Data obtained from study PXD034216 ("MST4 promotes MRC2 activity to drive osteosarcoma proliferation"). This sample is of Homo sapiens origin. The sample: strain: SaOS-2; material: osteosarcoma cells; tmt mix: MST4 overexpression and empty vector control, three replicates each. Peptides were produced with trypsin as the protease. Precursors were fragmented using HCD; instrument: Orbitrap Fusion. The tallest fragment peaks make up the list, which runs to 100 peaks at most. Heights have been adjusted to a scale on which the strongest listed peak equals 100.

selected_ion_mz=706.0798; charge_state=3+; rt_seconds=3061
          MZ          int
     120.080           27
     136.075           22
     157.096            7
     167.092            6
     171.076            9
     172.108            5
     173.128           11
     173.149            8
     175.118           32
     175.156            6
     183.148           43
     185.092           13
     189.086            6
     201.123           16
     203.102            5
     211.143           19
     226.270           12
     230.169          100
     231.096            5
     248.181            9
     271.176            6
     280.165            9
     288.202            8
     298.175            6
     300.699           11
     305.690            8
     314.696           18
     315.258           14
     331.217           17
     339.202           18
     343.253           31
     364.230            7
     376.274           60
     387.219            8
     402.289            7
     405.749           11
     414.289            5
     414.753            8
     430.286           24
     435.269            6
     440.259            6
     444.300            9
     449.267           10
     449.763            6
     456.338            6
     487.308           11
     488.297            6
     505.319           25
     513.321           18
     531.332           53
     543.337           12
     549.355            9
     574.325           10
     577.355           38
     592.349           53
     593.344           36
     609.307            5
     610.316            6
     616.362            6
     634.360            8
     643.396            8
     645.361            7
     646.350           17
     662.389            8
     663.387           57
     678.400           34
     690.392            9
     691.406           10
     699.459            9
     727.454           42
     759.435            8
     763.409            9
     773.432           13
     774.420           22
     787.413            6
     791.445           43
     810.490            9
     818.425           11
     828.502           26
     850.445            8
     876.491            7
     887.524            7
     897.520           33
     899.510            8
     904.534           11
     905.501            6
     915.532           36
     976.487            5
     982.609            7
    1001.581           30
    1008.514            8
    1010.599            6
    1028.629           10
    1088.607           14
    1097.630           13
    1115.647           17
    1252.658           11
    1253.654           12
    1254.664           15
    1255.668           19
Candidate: (+229.16)-LTSPVTSISPIQASEK(+229.16)
Match probability: 99%
Alternatives: none
Molecular formula: C88[13C]8H164N20[15N]2O30 | Calculated mass: 2115.2193 Da | Precursor mass error: -0.8 ppm | Share of listed intensity explained: 57% | Cleavages seen: 14 of 15 | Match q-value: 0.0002 | From protein: BRCA2-interacting transcriptional repressor EMSY (EMSY, Q7Z589) | Species: Homo sapiens | Precursor neutral mass: 2115.218 Da
Annotated peaks:
  230.169 whole tag
  376.274 y(1)
  663.387 y(4)
  592.349 y(3)
  531.332 b(3)
  183.148 internal PI-CO
  791.445 y(5)
  727.454 b(5)
  915.532 b(7)
  897.520 b(7)-H2O
  343.253 b(1)
  1001.581 y(7)
  828.502 b(6)
  505.319 y(2)
  774.420 y(5)-NH3
  211.143 internal PI
  513.321 b(3)-H2O
  339.202 internal PIQ
  1115.647 b(9)
  201.123 internal VT
  1088.607 y(8)
  315.258 a(1)
  185.092 internal SP
  773.432 y(5)-H2O
  1097.630 b(9)-H2O
  487.308 y(2)-H2O
  173.128 internal VT-CO
  904.534 y(6)
  171.076 internal TS-H2O
  444.300 b(2)
  280.165 internal PVT-H2O
  810.490 b(6)-H2O
  699.459 a(5)
  387.219 y(5)-H2O^2+
  157.096 internal SP-CO
  298.175 internal PVT
  189.086 internal TS
  1010.599 b(8)-H2O